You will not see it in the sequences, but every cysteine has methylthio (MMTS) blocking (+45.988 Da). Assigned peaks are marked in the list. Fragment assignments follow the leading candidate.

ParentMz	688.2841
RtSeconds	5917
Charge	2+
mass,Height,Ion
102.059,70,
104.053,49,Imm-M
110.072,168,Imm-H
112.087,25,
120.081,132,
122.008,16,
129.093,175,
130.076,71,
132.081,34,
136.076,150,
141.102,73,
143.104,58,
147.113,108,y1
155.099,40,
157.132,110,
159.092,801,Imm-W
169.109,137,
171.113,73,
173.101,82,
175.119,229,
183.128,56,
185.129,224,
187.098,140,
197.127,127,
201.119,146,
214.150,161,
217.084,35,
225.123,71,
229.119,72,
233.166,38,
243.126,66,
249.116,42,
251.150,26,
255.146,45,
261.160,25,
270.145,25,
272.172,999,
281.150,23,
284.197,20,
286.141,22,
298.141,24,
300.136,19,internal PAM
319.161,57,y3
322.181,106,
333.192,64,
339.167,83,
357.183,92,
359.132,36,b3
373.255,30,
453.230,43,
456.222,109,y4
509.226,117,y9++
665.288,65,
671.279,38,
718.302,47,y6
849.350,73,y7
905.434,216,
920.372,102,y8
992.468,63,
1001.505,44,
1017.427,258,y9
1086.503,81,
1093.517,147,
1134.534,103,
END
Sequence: DGWPAMCIHGDK
Certainty: very strong
Modified residues: only the fixed ones; Formula: C58H86N16O17S3; Monoisotopic mass: 1374.5519 Da; Precursor error: +1.3 ppm; Bond coverage: 7 of 11; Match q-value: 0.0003; Protein: RNA helicase (DDX17, A0A1D5PD32); Residues: 360-371; Precursor neutral mass: 1374.554 Da

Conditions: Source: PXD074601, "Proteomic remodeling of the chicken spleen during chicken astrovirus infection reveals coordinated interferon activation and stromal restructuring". The sample comes from Gallus gallus. Conditions of this sample: strain: specific-pathogen-free White Leghorn; material: spleen; time: 4 days post-infection. Protease for the digest: trypsin. Mass spectrometer used: Q Exactive.